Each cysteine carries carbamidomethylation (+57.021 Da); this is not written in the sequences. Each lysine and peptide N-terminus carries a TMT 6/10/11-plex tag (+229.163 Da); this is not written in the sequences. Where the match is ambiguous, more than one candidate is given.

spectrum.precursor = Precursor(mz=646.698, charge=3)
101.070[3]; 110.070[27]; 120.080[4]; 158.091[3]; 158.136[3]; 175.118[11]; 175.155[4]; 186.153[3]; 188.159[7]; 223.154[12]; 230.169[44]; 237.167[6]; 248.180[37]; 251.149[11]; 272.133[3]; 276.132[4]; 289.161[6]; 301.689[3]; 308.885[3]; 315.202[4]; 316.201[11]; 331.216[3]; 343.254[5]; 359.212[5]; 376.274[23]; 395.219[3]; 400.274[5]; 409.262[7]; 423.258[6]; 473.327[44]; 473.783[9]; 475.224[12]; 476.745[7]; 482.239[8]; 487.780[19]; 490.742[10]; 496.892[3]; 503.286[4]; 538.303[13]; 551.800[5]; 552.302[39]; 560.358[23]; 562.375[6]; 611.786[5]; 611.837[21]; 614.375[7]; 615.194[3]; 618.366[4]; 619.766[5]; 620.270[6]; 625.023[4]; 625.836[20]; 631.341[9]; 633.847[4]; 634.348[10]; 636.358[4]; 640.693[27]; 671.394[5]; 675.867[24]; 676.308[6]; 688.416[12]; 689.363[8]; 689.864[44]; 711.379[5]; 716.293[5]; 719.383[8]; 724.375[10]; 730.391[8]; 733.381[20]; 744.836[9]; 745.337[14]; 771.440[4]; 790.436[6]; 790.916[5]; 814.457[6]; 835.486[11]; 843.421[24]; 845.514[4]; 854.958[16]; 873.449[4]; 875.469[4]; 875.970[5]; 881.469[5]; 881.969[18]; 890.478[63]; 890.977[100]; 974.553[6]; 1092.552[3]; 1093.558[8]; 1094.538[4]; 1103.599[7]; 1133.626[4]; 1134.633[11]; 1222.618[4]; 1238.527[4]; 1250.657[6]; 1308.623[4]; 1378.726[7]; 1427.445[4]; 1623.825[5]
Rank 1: EKEEEFQSPK (99%)
Mods: only the fixed ones
Molecular formula: C78[13C]12H143N16[15N]3O27
Calculated mass: 1937.0714 Da
Intensity explained: 37%
Measured neutral mass: 1937.072 Da
Stretches of unproven order: none
Explained peaks:
ion	m/z
cleaved tag	230.17
y2	473.33
b7++	689.86
b5++	552.30
p-H2O+++	640.69
y1	376.27
y3	560.36
b8++	733.38
b6++	625.84
b4++	487.78
y4	688.42
y5	835.49
b8-H2O++	724.38
y7	1093.56
b5	1103.60
b7	1378.73
y2++	237.17
y9++	790.44
b3++	423.26
b6	1250.66
b4	974.55
y4-NH3	671.39
b1	359.21
immonium F	120.08
b3	845.51
y8	1222.62
a1	331.22
immonium Q	101.07

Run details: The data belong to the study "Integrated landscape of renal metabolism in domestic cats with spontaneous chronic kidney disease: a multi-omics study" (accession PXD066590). Sampled organism(s): Felis catus. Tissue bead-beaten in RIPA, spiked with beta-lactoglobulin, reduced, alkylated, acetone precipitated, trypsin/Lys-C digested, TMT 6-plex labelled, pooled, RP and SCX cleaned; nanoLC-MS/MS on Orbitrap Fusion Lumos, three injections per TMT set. Sample conditions: material: kidney cortex. Protein digestion was performed with trypsin. The data come from Orbitrap Fusion Lumos.